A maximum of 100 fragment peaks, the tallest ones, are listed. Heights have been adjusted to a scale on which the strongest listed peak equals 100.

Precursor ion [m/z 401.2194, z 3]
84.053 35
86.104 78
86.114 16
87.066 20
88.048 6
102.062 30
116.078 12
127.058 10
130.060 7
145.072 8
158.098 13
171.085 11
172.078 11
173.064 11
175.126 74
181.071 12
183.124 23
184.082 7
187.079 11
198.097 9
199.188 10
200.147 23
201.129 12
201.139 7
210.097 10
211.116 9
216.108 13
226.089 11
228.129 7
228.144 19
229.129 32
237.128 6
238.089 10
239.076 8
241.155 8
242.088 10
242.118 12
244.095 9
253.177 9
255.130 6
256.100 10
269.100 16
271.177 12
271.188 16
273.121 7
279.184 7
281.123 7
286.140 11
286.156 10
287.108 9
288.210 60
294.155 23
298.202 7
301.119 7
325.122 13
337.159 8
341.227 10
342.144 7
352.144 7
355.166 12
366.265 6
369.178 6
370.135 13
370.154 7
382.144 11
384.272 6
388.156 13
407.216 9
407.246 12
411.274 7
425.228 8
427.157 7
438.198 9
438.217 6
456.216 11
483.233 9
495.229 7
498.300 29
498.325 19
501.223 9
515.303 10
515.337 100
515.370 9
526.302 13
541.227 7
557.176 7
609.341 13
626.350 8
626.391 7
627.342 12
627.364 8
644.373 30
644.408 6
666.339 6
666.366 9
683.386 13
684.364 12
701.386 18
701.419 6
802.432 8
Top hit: LDGNTGENLIR - almost certain, 99%
Intensity explained: 19%; Cleavages seen: 5 of 10; Protein: Small ribosomal subunit protein uS4 (rpsD, P56011); Protein positions: 84-94; Species: Helicobacter pylori; Neutral mass: 1200.636 Da
Matched peaks: y4 (515.34), y5 +E (644.37), y6 +G (701.39), y7 +T (802.43), b3 +LDG (286.14), b5 +NT (501.22), y2-NH3 (271.18), y4-NH3 (498.30), y5-H2O (626.35), y5-NH3 (627.34), y6-H2O (683.39), y6-NH3 (684.36), b6-NH3 (541.23)

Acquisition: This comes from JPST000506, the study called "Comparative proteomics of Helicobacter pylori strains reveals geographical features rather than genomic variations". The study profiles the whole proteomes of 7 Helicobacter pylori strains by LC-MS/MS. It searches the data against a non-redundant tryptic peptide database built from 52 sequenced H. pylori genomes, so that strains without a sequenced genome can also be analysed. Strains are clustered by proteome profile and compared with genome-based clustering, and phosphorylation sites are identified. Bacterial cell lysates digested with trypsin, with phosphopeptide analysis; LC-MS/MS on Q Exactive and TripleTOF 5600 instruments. Experimental condition: organism: Helicobacter pylori. Digestion: trypsin.